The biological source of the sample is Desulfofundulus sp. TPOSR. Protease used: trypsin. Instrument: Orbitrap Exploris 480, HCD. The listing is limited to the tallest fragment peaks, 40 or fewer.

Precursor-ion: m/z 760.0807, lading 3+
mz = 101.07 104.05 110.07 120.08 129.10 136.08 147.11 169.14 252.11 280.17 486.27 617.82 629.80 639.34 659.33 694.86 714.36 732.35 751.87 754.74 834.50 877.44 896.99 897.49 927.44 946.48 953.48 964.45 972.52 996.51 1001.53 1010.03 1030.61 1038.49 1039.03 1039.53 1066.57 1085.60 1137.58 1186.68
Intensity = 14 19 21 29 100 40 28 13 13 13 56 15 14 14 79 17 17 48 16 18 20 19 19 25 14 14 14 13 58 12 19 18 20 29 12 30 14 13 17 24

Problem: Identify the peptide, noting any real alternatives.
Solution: LRTDPMYSKGKEELEQLLK - very strong, 99%

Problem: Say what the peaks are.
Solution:
imm. Q: 101.07
imm. M: 104.05
y1-H2O: 129.10
imm. Y: 136.08
y1: 147.11
b4: 486.27
b11++: 639.34
b12-H2O++: 694.86
b6: 714.36
b7: 877.44
y15++: 896.99
y15++ isotope: 897.49
b16++: 953.48
b8: 964.45
y17-NH3++: 996.51
b17++: 1010.03
b18++: 1066.57
y10: 1186.68

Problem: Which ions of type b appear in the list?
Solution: b4, b6, b7, b8, b11, b16, b17 and b18.